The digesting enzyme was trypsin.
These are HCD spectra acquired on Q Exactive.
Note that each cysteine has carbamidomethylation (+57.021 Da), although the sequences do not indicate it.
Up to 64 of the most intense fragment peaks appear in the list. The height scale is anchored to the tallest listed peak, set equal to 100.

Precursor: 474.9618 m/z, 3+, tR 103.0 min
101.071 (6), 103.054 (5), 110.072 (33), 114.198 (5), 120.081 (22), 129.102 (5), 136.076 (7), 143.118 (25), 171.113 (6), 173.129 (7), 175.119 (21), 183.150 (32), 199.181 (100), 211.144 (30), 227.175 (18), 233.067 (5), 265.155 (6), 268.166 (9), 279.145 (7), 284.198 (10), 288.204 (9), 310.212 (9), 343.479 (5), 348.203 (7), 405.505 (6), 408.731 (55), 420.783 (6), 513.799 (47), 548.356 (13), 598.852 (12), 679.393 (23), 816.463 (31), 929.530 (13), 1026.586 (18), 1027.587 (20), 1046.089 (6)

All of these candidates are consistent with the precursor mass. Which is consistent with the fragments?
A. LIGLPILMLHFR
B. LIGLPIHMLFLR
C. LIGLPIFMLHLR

It's B: LIGLPIHMLFLR. b and y ions matched in the spectrum: 9 for A, 12 for B and 10 for C.

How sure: 0.99
Assigned peaks:
| m/z | ion |
|---|---|
| 110.07 | imm. H |
| 120.08 | imm. F |
| 143.12 | int. IG-CO |
| 171.11 | int. IG |
| 175.12 | y1 |
| 183.15 | int. LP-CO |
| 199.18 | a2 |
| 211.14 | int. LP |
| 227.18 | b2 |
| 268.17 | int. GLP |
| 284.20 | b3 |
| 288.20 | y2 |
| 348.20 | int. PIH |
| 408.73 | y6++ |
| 513.80 | y8++ |
| 548.36 | y4 |
| 598.85 | y10++ |
| 679.39 | y5 |
| 816.46 | y6 |
| 929.53 | y7 |
| 1026.59 | y8 |
| 1027.59 | y8 13C |